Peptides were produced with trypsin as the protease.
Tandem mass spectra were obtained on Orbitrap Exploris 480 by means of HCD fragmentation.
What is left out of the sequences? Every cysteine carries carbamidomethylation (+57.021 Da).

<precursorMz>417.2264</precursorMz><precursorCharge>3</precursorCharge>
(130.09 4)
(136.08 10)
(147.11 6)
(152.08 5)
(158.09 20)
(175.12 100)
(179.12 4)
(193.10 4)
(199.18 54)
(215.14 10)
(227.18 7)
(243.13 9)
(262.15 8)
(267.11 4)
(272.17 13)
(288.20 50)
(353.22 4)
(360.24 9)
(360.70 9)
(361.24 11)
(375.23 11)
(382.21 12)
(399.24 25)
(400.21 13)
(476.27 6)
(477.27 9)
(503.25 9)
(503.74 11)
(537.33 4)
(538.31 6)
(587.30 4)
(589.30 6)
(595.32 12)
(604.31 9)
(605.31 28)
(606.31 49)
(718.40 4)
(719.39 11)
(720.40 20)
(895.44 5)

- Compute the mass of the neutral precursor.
  The m/z less the proton mass (1.00728), all multiplied by 3, is 1248.657 Da.

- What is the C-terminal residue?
  Residue: arginine (R).

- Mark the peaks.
  y1 +R (175.12) | y2 +P (272.17) | y4 +HK (537.33) | y7 +NDE (895.44) | b2 +LL (227.18) | y1-NH3 (158.09) | y8-H2O²⁺ (503.25) | y8-NH3²⁺ (503.74) | a2 (199.18)

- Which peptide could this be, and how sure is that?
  {"LLQNDEHKPR": "high, 99%"}

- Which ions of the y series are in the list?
  y1, y2, y4 and y7.

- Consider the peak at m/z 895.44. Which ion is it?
  At m/z 895.44 the ion is y7, which denotes the last 7 residues (NDEHKPR), charge 1+.